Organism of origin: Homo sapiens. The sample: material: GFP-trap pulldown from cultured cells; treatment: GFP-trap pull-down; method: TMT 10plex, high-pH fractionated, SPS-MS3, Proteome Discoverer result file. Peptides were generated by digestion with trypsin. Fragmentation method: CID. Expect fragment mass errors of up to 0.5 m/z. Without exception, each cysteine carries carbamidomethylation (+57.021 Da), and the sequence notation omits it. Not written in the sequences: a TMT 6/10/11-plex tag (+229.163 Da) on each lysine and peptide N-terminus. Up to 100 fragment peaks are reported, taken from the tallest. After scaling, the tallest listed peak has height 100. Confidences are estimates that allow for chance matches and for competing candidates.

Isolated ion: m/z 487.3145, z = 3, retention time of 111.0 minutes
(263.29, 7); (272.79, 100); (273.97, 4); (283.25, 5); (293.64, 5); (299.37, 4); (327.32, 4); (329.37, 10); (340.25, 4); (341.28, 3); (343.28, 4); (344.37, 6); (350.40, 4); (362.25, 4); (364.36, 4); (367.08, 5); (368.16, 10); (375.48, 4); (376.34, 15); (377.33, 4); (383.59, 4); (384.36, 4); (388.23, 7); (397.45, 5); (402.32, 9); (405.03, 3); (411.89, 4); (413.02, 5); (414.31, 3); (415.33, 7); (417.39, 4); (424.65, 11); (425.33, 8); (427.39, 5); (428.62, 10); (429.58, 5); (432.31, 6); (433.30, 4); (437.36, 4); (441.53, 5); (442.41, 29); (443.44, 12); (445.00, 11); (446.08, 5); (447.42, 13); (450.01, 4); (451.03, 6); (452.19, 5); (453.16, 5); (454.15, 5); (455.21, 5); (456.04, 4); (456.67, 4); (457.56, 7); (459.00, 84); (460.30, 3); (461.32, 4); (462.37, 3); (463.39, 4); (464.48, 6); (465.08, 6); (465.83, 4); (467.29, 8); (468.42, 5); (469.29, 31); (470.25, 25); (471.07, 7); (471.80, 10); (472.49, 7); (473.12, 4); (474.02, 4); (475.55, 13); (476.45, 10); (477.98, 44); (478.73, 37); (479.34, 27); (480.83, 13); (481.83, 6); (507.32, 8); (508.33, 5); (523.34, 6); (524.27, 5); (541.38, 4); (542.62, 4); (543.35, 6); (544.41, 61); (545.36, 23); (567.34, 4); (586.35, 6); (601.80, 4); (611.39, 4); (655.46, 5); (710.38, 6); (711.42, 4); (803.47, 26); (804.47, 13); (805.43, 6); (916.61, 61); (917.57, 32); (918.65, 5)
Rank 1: VLVFDIPAK
Confidence: 99%
Chemical formula: C65[13C]8H120N12[15N]2O16
Calculated mass: 1458.9216 Da
Error: +0.1 ppm
Intensity explained: 46%
Cleavages seen: 6 of 8
Source protein: WD repeat-containing protein 54 (WDR54, Q9H977)
Protein positions: 142-150
Protein's organism: Homo sapiens
Identified fragments: 376.34 = y(1) +K | 447.42 = y(2) +A | 544.41 = y(3) +P | 272.79 = y(3)(2+) | 442.41 = b(2) +VL | 541.38 = b(3) +V | 803.47 = b(5) +FD | 402.32 = b(5)(2+) | 916.61 = b(6) +I | 459.00 = b(6)(2+) | 507.32 = b(7)(2+) +P | 329.37 = b(1) or y(4)(2+) | 377.33 = y(1) 13C | 443.44 = b(2) 13C | 545.36 = y(3) 13C | 804.47 = b(5) 13C | 917.57 = b(6) 13C